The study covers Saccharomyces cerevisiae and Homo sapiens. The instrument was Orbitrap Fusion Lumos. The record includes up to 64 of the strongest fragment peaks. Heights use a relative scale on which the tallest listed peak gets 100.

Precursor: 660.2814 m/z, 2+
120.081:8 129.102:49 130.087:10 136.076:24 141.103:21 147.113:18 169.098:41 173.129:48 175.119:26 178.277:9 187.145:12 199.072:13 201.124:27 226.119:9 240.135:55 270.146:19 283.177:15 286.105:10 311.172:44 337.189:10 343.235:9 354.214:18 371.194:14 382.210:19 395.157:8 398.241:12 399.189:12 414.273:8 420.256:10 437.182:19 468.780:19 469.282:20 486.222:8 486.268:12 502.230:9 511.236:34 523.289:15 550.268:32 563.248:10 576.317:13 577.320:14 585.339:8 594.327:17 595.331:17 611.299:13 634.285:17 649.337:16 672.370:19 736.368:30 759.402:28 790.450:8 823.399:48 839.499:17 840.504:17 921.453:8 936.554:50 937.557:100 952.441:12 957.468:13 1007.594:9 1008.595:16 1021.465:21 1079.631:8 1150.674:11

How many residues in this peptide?
11 amino acid residues.

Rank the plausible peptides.
SLS[Phospho]ESSVIM[Oxidation]DR, probability 0.99

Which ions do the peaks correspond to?
a2 at 173.129, y1 at 175.119, b2 at 201.124, b3-H3PO4 at 270.146, b4-H3PO4 at 399.189, y3 at 437.182, b5-H3PO4 at 486.222, y4-CH4SO at 486.268, y9-H3PO4^2 at 511.236, y4 at 550.268, y5-CH4SO at 585.339, prec-H3PO4^2 at 611.299, y5 at 649.337, y6-CH4SO at 672.370, y6 at 736.368, y7-CH4SO at 759.402, y7 at 823.399, y8 at 952.441, y9-H3PO4 at 1021.465